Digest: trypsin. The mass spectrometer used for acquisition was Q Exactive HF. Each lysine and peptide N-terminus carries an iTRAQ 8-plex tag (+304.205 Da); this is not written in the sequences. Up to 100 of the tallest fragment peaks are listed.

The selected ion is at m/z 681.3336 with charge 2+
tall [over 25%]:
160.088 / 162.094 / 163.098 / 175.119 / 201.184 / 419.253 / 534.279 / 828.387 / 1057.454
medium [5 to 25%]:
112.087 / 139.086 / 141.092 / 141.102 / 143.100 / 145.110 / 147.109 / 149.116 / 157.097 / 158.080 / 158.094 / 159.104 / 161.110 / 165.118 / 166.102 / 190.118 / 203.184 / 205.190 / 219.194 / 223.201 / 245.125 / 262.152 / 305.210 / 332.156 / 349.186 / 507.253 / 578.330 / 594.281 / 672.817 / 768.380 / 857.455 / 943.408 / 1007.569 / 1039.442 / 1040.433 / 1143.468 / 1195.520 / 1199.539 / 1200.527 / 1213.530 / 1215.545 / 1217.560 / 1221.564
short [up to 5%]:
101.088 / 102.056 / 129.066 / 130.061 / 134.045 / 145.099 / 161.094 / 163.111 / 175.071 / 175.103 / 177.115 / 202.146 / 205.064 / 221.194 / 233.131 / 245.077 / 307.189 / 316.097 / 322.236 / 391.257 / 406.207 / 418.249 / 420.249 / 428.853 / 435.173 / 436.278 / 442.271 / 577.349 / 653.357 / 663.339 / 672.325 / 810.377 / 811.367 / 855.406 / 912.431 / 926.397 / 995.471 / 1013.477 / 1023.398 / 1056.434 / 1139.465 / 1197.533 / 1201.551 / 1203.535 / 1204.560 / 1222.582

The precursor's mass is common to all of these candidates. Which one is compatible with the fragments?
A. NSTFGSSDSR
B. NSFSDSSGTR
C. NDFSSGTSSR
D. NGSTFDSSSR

Which one? C, NDFSSGTSSR. How many b and y ions does each candidate match? 4 for A, 6 for B, 13 for C and 6 for D.

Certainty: secure, 99%
Fragment ions: 175.119: y1, 262.152: y2, 349.186: y3, 507.253: y5, 594.281: y6, 828.387: y8, 943.408: y9, 419.253: b1, 534.279: b2, 768.380: b4, 855.406: b5, 912.431: b6, 1013.477: b7, 158.094: y1-NH3, 245.125: y2-NH3, 332.156: y3-NH3, 810.377: y8-H2O, 811.367: y8-NH3, 926.397: y9-NH3, 663.339: b3-H2O, 995.471: b7-H2O, 391.257: a1, 653.357: a3, 672.325: precursor-H2O++, 672.817: precursor-NH3++, 112.087: immonium R-NH3, 305.210: tag ion